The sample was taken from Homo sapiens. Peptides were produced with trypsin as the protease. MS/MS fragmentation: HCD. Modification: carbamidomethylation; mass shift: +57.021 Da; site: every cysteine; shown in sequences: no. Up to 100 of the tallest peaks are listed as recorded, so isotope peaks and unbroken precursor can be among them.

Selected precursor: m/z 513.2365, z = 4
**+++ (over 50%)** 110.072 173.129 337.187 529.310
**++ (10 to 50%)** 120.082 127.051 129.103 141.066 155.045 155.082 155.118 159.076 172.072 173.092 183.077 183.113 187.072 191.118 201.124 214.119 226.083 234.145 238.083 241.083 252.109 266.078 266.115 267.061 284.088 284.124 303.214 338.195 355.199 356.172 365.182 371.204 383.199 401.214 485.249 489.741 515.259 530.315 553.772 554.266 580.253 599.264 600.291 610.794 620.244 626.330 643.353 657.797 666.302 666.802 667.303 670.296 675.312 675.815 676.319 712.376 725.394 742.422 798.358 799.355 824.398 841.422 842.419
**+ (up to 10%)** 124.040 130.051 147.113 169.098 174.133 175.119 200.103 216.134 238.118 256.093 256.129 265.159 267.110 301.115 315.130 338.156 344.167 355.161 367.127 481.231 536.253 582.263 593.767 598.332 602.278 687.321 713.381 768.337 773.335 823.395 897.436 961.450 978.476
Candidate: EATVNGEENGAHEINNHSK
Conf.: 0.99
Modifications: none; Monoisotopic mass: 2048.9148 Da; Matched intensity: 24%; Observed mass: 2048.917 Da; Residues whose order the peaks leave open: E1-E7, G10-A11, I14-N15
Assignments:
* 147.113 = y1 +K
* 234.145 = y2 +S
* 371.204 = y3 +H
* 485.249 = y4 +N
* 712.376 = y6 +IN
* 841.422 = y7 +E
* 978.476 = y8 +H
* 489.741 = y8²⁺
* 553.772 = y10²⁺ +GA
* 610.794 = y11²⁺ +N
* 675.312 = y12²⁺ +E
* 129.103 = y1-H2O
* 216.134 = y2-H2O
* 582.263 = y5-NH3
* 824.398 = y7-NH3
* 961.450 = y8-NH3
* 481.231 = y8-NH3²⁺
* 602.278 = y11-NH3²⁺
* 183.077 = b2-H2O
* 284.124 = b3-H2O
* 173.092 = a2
* 301.115 = NGE internal
* 110.072 = imm H
* 675.815 = y12²⁺ isotope
* 676.319 = y12²⁺ 2nd isotope
* 713.381 = y6 isotope